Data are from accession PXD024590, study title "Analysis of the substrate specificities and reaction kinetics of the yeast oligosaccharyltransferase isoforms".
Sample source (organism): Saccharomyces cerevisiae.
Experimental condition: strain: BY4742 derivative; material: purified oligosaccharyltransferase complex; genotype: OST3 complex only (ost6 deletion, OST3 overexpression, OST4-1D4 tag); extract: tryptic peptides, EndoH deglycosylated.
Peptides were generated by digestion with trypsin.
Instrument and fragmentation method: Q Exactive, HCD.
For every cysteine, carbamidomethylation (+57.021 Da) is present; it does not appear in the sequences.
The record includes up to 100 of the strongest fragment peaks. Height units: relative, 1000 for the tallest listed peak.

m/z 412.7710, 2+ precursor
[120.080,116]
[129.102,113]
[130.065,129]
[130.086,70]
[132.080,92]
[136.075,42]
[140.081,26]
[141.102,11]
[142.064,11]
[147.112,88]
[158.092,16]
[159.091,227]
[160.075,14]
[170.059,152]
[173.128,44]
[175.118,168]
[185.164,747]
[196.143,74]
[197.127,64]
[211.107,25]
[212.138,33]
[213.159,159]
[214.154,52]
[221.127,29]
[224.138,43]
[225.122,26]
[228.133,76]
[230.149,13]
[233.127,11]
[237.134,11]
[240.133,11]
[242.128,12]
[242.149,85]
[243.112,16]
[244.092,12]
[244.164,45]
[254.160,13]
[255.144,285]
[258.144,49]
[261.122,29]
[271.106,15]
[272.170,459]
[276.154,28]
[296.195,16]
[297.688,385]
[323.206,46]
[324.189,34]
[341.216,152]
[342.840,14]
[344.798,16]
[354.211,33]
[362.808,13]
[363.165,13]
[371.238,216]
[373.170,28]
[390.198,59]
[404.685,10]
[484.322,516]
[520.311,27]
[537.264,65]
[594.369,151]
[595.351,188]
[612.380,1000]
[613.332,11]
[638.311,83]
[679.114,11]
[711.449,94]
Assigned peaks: 175.118 is y1 +R | 272.170 is y2 +P | 371.238 is y3 +V | 484.322 is y4 +L | 612.380 is y5 +Q | 711.449 is y6 +V | 213.159 is b2 +LV | 341.216 is b3 +Q | 158.092 is y1-17 | 254.160 is y2-18 | 255.144 is y2-17 | 354.211 is y3-17 | 595.351 is y5-17 | 323.206 is b3-18 | 324.189 is b3-17 | 185.164 is a2 | 197.127 is VP internal | 214.154 is QL-28 internal | 228.133 is VQ internal | 242.149 is QL internal
Proposed sequence: LVQLVPR (confident)
Monoisotopic mass: 823.5280 Da; Explained intensity: 64%; Backbone bonds with an ion: 6 of 6; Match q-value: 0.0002; Protein match: Putative guanine nucleotide-exchange factor SED4 (SED4, P25365); Neutral mass: 823.527 Da; Order not fixed by the main ion series: none